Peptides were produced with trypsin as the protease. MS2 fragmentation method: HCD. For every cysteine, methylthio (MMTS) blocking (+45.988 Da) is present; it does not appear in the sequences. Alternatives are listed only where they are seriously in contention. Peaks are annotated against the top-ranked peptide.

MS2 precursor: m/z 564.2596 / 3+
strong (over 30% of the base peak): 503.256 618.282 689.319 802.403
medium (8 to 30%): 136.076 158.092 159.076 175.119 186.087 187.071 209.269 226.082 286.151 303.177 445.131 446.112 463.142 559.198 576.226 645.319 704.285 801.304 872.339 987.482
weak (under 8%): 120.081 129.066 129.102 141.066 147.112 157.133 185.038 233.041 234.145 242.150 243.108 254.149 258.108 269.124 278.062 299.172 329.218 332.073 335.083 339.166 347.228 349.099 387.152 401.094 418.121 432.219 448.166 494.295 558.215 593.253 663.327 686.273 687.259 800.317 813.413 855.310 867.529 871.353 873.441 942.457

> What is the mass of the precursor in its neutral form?
1689.757 Da, where the mass equals 3 times (m/z − 1.00728).

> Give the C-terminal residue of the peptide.
Arginine, symbol R.

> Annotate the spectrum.
158.092 = y1-17, 159.076 = AD-28 internal, 175.119 = y1, 186.087 = AN internal, 187.071 = AD internal, 242.150 = LQ internal, 243.108 = QN internal, 258.108 = EQ internal, 278.062 = b2, 286.151 = y2-17, 299.172 = ANL internal, 303.177 = y2, 332.073 = b3-17, 335.083 = CAN internal, 349.099 = b3, 387.152 = ADAE internal, 432.219 = y3, 445.131 = b4-18, 446.112 = b4-17, 448.166 = CANL internal, 463.142 = b4, 503.256 = y4, 558.215 = b5-18, 559.198 = b5-17, 576.226 = b5, 618.282 = y5, 663.327 = y12-17(2+), 686.273 = b6-18, 687.259 = b6-17, 689.319 = y6, 704.285 = b6, 800.317 = b7-18, 801.304 = b7-17, 802.403 = y7, 871.353 = b8-18, 872.339 = b8-17, 873.441 = y8, 987.482 = y9

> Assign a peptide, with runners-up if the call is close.
QCANLQNAIADAEQR
Confidence in the match: 0.99